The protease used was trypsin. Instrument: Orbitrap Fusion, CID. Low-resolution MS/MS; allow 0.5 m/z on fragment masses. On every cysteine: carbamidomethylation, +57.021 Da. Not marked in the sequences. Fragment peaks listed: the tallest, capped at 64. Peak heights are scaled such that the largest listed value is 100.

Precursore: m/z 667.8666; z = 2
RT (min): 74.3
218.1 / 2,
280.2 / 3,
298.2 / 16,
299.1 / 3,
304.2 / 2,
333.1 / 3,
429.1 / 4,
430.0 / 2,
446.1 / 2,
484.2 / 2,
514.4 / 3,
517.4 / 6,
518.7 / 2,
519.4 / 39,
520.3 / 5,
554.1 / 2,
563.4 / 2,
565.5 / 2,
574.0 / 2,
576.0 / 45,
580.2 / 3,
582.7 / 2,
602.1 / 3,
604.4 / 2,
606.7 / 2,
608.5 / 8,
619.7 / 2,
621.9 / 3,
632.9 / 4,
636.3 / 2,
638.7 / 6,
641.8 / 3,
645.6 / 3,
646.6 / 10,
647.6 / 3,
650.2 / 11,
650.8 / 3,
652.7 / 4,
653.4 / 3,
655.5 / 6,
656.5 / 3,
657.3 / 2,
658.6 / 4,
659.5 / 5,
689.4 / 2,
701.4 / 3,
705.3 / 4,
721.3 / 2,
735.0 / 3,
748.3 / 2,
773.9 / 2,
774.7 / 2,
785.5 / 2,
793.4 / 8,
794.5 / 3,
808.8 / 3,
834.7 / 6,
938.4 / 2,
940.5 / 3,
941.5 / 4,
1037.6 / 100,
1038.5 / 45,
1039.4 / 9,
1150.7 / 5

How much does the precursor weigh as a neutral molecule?
Applying (m/z − 1.00728) × 2 yields 1333.719 Da.

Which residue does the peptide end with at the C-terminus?
R, that is, arginine.

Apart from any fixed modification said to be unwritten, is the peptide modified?
No modifications to list.

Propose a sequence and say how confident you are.
- SPIPFFEALSAR	0.99

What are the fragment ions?
y(5) (517.4), y(6) (646.6), y(7) (793.4), y(8) (940.5), y(9) (1037.6), y(9)++ (519.4), y(10) (1150.7), y(10)++ (576.0), b(3) (298.2), b(6) (689.4), b(3)-H2O (280.2), a(5) (514.4), y(6) iso1 (647.6), y(7) iso1 (794.5), y(9) iso1 (1038.5)

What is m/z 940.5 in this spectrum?
What appears at m/z 940.5 is y(8), namely the last 8 residues (FFEALSAR), charge 1+.

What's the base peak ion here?
That peak, m/z 1037.6, is y(9): the last 9 residues (PFFEALSAR), charge 1+.

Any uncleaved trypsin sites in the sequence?
None present.